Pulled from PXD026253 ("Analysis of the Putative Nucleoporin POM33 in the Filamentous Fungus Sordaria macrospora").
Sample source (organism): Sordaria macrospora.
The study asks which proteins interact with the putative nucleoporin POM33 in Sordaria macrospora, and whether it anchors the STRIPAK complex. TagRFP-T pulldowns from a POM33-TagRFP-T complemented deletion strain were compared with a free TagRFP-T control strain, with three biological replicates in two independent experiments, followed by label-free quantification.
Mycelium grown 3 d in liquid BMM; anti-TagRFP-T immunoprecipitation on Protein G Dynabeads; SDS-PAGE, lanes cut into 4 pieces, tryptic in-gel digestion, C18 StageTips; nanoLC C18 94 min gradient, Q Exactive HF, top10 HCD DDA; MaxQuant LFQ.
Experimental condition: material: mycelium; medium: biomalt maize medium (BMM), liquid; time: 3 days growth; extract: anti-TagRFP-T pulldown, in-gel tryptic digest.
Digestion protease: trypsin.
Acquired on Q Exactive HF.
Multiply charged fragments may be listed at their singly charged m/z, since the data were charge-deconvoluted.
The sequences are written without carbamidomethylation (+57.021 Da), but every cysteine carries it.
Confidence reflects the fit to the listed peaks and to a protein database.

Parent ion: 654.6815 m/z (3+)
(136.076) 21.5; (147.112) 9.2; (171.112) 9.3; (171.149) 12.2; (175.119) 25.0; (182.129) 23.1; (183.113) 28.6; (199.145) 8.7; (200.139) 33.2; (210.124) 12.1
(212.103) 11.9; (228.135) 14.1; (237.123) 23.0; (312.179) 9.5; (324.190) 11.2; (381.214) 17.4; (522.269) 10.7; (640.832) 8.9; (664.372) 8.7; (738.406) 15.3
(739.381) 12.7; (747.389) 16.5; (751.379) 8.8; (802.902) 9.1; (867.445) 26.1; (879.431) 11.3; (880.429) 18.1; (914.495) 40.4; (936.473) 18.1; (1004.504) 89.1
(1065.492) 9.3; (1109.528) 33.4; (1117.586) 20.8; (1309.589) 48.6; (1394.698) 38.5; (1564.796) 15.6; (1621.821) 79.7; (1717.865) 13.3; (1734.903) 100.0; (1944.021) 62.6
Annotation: {"136.08": "Y immonium", "171.11": "internal LG", "171.15": "internal VV-CO", "175.12": "y1", "199.15": "internal VV", "200.14": "a2", "210.12": "b2-H2O", "228.14": "b2", "312.18": "y2", "324.19": "b3-NH3", "381.21": "b4-NH3", "640.83": "y10 2+", "664.37": "b7-H2O", "738.41": "y6", "747.39": "y12 2+", "802.90": "y14-NH3 2+", "867.45": "y7", "1004.50": "y8", "1117.59": "y9", "1394.70": "y11", "1564.80": "y13", "1621.82": "y14", "1717.87": "y15-NH3", "1734.90": "y15"}
Best hit: QVLGAVNYLHENNVVHR (confident, 99%)
Modified residues: none
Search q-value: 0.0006
From protein: calcium/calmodulin-dependent protein kinase (SMACR_04619, A0A8S9A796)
Protein positions: 125-141
Organism: Sordaria macrospora
Measured neutral mass: 1961.023 Da
Stretches of unproven order: Q1-V2, N12-V15